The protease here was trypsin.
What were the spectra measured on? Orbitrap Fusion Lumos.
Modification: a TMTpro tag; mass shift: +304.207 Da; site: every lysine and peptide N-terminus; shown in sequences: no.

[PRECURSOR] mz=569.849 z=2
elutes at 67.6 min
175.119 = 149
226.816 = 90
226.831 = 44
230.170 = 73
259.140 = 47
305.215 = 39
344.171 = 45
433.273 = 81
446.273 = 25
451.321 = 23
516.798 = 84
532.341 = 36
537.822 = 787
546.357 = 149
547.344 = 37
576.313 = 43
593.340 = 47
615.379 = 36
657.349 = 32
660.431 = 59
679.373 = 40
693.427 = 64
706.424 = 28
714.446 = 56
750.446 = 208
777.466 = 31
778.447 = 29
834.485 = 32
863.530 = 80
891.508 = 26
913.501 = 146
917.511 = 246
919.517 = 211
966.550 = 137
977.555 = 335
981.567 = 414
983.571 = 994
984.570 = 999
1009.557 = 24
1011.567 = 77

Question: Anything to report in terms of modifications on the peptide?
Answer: No, none to report.

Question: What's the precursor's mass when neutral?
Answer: Taking the proton mass 1.00728 off the m/z and then multiplying by 2 gives 1137.683 Da.

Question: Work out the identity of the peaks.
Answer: {"y1 +R": 175.119, "y4 +GLT": 446.273, "y5 +F": 593.340, "y6 +I": 706.424, "y7 +A": 777.466, "b2 +GA": 433.273, "b3 +I": 546.357, "b4 +F": 693.427, "b5 +G": 750.446, "b6 +L": 863.530, "y2-17": 259.140, "y5-17": 576.313, "intact tag": 305.215}

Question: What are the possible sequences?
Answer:
1. GAIFGLTR, confident

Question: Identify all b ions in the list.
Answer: b2, b3, b4, b5 and b6.

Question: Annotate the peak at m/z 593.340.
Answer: The ion y5 accounts for m/z 593.340: the last 5 residues (FGLTR), charge 1+.